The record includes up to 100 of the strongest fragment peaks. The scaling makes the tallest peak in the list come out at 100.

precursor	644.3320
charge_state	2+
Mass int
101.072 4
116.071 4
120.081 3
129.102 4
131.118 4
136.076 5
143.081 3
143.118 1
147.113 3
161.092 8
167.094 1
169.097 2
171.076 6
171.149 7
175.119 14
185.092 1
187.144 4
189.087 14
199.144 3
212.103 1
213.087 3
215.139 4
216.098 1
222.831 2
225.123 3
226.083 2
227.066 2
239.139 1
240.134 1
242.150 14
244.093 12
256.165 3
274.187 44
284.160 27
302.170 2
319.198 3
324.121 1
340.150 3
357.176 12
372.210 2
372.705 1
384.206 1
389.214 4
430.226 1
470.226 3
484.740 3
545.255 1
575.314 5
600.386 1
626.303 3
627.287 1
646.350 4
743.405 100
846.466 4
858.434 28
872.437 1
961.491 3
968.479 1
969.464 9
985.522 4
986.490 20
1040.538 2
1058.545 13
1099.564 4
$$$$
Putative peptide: STIQDPASVDVR - 99%
PTMs: none | Molecular formula: C53H90N16O21 | Calculated monoisotopic mass: 1286.6466 Da
Assignments:
mz,ion
175.119,y1+
274.187,y2+
389.214,y3+
575.314,y5+
646.350,y6+
743.405,y7+
372.210,y7++
858.434,y8+
986.490,y9+
1099.564,y10+
189.087,b2+
302.170,b3+
430.226,b4+
545.255,b5+
968.479,y9-H2O+
969.464,y9-NH3+
484.740,y9-H2O++
171.076,b2-H2O+
284.160,b3-H2O+
161.092,a2+
169.097,internal PA
185.092,internal DP-CO
187.144,internal TI-CO
213.087,internal DP
215.139,internal TI
216.098,internal QD-CO
242.150,internal IQ
244.093,internal QD
357.176,internal IQD
470.226,internal PASVD
101.072,immonium Q

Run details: The biological source of the sample is Verticillium dahliae JR2. Experimental condition: strain: JR2; material: mycelium; medium: simulated xylem medium; time: 2 days; extract: GFP pull-down eluate. The enzyme used for digestion was trypsin. Data acquired on Q Exactive HF. Processing: isotope clusters collapsed and converted to charge 1; other peaks left as measured.